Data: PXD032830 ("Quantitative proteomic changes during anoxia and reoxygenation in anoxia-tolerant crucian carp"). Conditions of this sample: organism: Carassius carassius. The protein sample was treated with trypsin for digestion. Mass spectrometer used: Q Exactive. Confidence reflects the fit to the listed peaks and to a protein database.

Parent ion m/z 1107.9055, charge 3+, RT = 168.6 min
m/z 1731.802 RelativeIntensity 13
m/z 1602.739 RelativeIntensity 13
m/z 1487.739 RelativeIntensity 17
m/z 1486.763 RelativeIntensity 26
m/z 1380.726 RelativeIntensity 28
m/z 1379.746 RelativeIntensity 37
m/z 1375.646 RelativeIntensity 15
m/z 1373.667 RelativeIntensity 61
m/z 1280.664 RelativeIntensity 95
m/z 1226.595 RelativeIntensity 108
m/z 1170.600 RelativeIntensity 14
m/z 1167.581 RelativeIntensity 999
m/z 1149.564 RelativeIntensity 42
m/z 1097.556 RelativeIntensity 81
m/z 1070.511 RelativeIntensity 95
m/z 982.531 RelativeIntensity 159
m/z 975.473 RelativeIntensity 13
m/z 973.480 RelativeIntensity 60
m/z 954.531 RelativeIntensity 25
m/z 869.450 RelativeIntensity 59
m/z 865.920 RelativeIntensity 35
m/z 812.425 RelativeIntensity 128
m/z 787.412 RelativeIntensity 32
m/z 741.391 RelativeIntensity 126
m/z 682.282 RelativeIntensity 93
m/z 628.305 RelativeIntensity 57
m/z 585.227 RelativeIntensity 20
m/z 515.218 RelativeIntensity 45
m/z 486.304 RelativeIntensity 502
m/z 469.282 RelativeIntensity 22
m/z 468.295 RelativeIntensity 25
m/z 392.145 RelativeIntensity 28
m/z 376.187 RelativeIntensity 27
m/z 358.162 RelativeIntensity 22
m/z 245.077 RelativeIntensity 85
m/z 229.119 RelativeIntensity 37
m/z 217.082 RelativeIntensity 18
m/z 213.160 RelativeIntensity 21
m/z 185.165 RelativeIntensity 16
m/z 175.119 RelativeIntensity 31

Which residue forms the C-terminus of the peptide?
That is arginine (R).

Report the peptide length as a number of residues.
Residue count: 29.

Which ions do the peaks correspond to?
y1 +R at 175.12; y4 +PTI at 486.30; y6 +WD at 787.41; y8 +GE at 973.48; y9 +P at 1070.51; y10 +P at 1167.58; y11 +L at 1280.66; y12 +V at 1379.75; y20(2+) at 1170.60; b4 at 515.22; b5 +L at 628.31; b6 +L at 741.39; b7 +A at 812.43; b8 +G at 869.45; b9 +I at 982.53; b10 +D at 1097.56; b11 +E at 1226.60; b12 +F at 1373.67; b13 +L at 1486.76; b15(2+) +DE at 865.92; y4-18 at 468.30; y4-17 at 469.28; y10-18 at 1149.56; a9 at 954.53; internal-VI-28 at 185.17; internal-VI at 213.16; internal-DE-28 at 217.08; internal-DL at 229.12; internal-DE at 245.08; internal-IDE at 358.16; internal-FLD at 376.19; internal-DEF at 392.15; internal-PGEWD at 585.23; internal-PPGEWD at 682.28

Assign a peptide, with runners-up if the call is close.
DRQDLLAGIDEFLDEVIVLPPGEWDPTIR (prob. 0.99)

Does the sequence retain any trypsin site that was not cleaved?
n = 1; after R2.

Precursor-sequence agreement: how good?
The computed m/z is 1107.9049; the error is therefore +0.5 ppm.

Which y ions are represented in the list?
y1, y4, y6, y8, y9, y10, y11, y12 and y20.

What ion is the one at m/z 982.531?
That peak, m/z 982.531, is b9: the first 9 residues (DRQDLLAGI), charge 1+.